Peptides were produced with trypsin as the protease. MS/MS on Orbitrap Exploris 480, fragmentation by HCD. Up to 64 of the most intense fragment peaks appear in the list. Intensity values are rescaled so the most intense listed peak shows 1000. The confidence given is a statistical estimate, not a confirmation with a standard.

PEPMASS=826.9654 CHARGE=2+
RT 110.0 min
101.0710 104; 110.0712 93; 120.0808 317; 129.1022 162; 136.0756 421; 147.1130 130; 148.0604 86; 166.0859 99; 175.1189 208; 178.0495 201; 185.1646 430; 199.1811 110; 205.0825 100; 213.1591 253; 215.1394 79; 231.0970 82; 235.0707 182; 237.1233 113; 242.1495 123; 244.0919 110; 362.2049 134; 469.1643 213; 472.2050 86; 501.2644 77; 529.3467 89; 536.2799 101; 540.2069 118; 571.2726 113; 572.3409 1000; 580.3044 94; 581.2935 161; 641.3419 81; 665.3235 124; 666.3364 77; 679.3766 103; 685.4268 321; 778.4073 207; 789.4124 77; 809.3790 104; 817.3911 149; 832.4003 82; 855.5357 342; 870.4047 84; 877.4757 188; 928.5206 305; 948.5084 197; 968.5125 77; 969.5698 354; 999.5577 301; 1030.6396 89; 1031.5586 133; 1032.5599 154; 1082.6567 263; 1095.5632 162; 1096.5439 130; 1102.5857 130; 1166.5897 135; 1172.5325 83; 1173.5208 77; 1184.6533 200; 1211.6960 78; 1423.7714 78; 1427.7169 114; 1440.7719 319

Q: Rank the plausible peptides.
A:
1. IVGGN(deam)ELNGIIPISGAK [high, 95%]

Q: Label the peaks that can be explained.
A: y(6)+ = 572.3409 | a(2)+ = 185.1646 | y(10)+ = 969.5698 | y(9)+ = 855.5357 | y(7)+ = 685.4268 | y(15)+ = 1440.7719 | y(11)+ = 1082.6567 | b(2)+ = 213.1591 | y(1)-H2O+ = 129.1022 | y(4)+ = 362.2049 | y(1)+ = 147.1130 | b(6)+ = 571.2726 | int. N(deam)ELN = 472.2050 | y(12)+ = 1211.6960 | b(10)+ = 968.5125 | b(7)-H2O+ = 666.3364

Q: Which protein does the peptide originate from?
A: UDP-N-acetylglucosamine 1-carboxyvinyltransferase (murA, Q1MLP8, Rhizobium johnstonii), residues 6 to 22; number of other genes with the same peptide: 1.

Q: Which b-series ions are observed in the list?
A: b2, b6 and b10.